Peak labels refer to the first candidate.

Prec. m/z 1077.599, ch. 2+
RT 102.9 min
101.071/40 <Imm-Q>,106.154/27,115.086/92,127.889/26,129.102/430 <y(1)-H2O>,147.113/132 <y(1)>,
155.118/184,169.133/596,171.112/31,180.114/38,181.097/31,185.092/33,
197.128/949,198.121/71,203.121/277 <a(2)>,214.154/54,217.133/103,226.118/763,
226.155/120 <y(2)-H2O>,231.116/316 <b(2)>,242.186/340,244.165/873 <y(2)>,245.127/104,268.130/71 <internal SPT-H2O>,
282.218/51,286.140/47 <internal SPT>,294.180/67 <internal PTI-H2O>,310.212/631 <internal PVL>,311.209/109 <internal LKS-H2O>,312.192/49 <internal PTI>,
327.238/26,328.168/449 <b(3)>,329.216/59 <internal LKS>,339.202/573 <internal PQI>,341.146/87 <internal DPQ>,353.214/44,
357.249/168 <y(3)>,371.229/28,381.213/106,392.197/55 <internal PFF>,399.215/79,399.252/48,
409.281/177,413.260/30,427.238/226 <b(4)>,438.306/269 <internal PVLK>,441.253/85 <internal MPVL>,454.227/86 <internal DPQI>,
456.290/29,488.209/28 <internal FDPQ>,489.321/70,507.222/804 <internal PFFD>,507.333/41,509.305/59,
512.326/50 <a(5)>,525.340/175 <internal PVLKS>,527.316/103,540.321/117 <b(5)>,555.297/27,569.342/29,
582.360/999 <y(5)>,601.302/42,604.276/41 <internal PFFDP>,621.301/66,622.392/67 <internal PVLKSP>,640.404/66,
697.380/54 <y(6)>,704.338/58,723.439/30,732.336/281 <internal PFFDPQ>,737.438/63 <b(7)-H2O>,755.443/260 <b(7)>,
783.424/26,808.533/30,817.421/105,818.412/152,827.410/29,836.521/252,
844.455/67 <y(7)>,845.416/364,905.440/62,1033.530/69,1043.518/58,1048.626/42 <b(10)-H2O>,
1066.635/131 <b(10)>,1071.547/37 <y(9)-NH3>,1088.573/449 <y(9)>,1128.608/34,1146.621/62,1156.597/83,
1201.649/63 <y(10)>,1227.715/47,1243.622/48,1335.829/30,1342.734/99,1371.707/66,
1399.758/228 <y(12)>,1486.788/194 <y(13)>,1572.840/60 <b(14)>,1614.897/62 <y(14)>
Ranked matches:
- VMPVLKSPTIPFFDPQIPK	high, 99%
PTMs: none
Calculated monoisotopic mass: 2153.1959 Da
Explained intensity: 60%
Bonds covered: 14 of 18
Measured neutral mass: 2153.183 Da
Order not shown by the fragments: V1-M2, P8-T9, P11-F12, P15-Q16

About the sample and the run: The sample analysed here came from Homo sapiens. Proteins were proteolysed with trypsin. The data were collected using HCD fragmentation.